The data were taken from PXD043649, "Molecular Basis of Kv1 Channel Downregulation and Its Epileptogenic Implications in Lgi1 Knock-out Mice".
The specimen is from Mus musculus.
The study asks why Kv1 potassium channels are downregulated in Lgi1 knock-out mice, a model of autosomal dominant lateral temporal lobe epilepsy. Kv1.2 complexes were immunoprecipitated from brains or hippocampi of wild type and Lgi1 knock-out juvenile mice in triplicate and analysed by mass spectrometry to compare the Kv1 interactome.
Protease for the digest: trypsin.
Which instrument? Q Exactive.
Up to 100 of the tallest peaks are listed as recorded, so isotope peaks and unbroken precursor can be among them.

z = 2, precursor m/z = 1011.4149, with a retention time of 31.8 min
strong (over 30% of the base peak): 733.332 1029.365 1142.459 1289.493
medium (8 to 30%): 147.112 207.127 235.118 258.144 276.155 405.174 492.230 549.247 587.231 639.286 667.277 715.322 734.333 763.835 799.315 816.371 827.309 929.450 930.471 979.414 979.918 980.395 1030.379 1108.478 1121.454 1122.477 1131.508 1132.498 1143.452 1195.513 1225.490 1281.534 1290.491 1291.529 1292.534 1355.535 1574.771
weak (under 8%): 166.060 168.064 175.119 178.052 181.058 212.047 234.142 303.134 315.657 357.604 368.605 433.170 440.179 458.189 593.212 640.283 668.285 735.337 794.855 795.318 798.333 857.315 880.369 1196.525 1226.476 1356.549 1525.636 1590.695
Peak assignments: 147.11 y1 +K | 276.16 y2 +E | 492.23 y4 +SE | 549.25 y5 +G | 733.33 y7 +PS | 880.37 y8 +M[Oxidation] | 1108.48 y10 +DL | 1195.51 y11 +S | 1355.54 y12 +C[Carbamidomethyl] | 795.32 y14^2+ +PH | 433.17 b4 | 667.28 b6 +PH | 827.31 b7 +C[Carbamidomethyl] | 1029.37 b9 +SD | 1142.46 b10 +L | 1289.49 b11 +M[Oxidation] | 258.14 y2-H2O | 715.32 y7-H2O | 816.37 y8-CH4SO | 929.45 y9-CH4SO | 1131.51 y11-CH4SO | 181.06 b2-H2O | 1225.49 b11-CH4SO | 405.17 a4 | 639.29 a6 | 799.32 a7 | 979.41 precursor-CH4SO^2+ | 235.12 PH internal | 458.19 PSGSE internal | 587.23 PSGSEE internal | 668.29 b6 isotope | 734.33 y7 isotope | 735.34 y7 2nd isotope | 979.92 precursor-CH4SO^2+ isotope | 1196.53 y11 isotope | 1290.49 b11 isotope | 1356.55 y12 isotope
Interpretation: [Gln->pyro-Glu]-QSSFPHC[Carbamidomethyl]SDLM[Oxidation]PSGSEEK (0.99)
Chemical formula: C83H124N22O33S2 | Backbone bonds with an ion: 11 of 17 | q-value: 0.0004 | Taxon: Mus musculus | Observed mass: 2020.815 Da | Order taken from the database: Q1-F4, P5-H6, P12-S13, S15-E16